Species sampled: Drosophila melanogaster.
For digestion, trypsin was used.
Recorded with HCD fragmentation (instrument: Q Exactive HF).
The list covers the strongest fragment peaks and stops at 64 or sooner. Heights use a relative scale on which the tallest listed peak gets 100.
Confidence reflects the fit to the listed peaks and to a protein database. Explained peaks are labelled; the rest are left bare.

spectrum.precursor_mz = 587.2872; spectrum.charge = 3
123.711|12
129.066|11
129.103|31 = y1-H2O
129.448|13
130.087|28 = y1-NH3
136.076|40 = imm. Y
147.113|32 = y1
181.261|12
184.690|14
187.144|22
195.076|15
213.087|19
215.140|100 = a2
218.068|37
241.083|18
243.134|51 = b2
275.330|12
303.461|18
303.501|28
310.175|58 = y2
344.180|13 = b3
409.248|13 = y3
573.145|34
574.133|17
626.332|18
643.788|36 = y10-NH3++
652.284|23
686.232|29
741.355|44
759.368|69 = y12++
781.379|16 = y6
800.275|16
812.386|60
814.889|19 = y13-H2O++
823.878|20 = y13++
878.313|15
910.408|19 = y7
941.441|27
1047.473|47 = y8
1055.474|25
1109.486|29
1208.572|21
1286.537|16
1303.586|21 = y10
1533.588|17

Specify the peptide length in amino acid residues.
It has 14 residues.

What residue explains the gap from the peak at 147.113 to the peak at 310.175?
The distance between the peaks is 163.062, which fits the residue mass of tyrosine (Y), 163.063.

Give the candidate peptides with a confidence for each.
LETLQQHENEEVYK, 99%

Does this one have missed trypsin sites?
Count: 0.